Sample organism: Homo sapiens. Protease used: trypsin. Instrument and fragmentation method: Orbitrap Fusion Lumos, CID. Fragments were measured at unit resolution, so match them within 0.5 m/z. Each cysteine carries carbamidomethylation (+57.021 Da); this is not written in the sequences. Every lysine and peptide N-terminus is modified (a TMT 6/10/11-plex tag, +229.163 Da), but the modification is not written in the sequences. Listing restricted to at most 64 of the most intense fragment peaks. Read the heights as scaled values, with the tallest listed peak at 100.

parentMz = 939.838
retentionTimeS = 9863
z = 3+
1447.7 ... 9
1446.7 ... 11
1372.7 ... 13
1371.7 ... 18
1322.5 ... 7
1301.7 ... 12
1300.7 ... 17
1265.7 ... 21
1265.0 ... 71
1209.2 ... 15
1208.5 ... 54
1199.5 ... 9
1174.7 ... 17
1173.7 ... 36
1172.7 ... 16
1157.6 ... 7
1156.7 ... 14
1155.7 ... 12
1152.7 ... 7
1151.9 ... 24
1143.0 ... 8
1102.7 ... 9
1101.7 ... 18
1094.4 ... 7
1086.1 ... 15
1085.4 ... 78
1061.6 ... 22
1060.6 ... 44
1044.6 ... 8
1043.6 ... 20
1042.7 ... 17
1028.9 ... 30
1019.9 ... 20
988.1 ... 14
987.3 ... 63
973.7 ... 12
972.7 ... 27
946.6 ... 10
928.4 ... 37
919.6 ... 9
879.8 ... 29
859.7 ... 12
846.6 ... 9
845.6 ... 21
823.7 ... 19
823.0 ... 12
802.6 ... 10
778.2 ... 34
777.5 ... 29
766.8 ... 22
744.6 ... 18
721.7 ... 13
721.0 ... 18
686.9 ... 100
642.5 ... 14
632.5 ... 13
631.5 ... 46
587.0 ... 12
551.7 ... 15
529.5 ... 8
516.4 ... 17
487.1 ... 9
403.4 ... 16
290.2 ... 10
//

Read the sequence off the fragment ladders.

Precursor m/z 939.838, charge 3+, neutral mass 2816.492 Da.

In the y series, reading runs from the C-terminus and begins at water plus a proton (19.018):
y2 290.2: +271.2 = a gap, perhaps D + R
y3 403.4: +113.2 = L/I
y4 516.4: +113.0 = L/I
y5 631.5: +115.1 = D
y6 744.6: +113.1 = L/I
y7 845.6: +101.0 = T
y8 946.6: +101.0 = T
y9 1060.6: +114.0 = N
y10 1173.7: +113.1 = L/I
y12 1446.7: +273.0 = a gap, perhaps C(+57.02) + L/I, or S + W
Final y -> MH+: 1370.8 = an open gap

For the b series, read from the N-terminus and start from a proton (1.007):
b ion 529.5: +528.5 = a gap, perhaps L/I + W, after taking off the terminal +229.16
b ion 642.5: +113.0 = L/I
b ion 802.6: +160.1 = C(+57.02)
b ion 972.7: +170.1 = a gap, perhaps A + V, or G + L/I
b ion 1101.7: +129.0 = E
b ion 1172.7: +71.0 = A
b ion 1300.7: +128.0 = Q
b ion 1371.7: +71.0 = A

What the steps support is <gap 528.5>LC<gap 170.1>EAQA<gap 273.0>LNTTLDLL<gap 271.2>; they leave the rest open. Leu and Ile weigh the same, so both are written L.

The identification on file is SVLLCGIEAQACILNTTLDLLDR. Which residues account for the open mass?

The gap of 528.5 is (tmt)-SVL, calculated 528.347.
The gap of 170.1 is GI, calculated 170.106.
The gap of 273.0 is C(cam)I, calculated 273.115.
The gap of 271.2 is DR, calculated 271.128.
Peptide mass: 2816.498 Da (calculated).

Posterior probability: 99%
Matched peaks: y2 (290.2), y3 (403.4), y4 (516.4), b3 (529.5), y5 (631.5), y5+i (632.5), b4 (642.5), y6 (744.6), b12^2 (766.8), b5 (802.6), b13^2 (823.0), y14^2 (823.7), y7 (845.6), y7+i (846.6), b14^2 (879.8), y8 (946.6), b7 (972.7), b7+i (973.7), b16^2 (987.3), b17-18^2 (1028.9), y9-18 (1042.7), y9-17 (1043.6), y9-17+i (1044.6), y9 (1060.6), y9+i (1061.6), b18-18^2 (1085.4), b18^2 (1094.4), b8 (1101.7), b8+i (1102.7), b19-18^2 (1143.0), b19^2 (1151.9), y10-17 (1156.7), y10-17+i (1157.6), b9 (1172.7), y10 (1173.7), y10+i (1174.7), b20-18^2 (1199.5), b20^2 (1208.5), b21^2 (1265.0), b10 (1300.7), b10+i (1301.7), b22^2 (1322.5), b11 (1371.7), b11+i (1372.7), y12 (1446.7), y12+i (1447.7)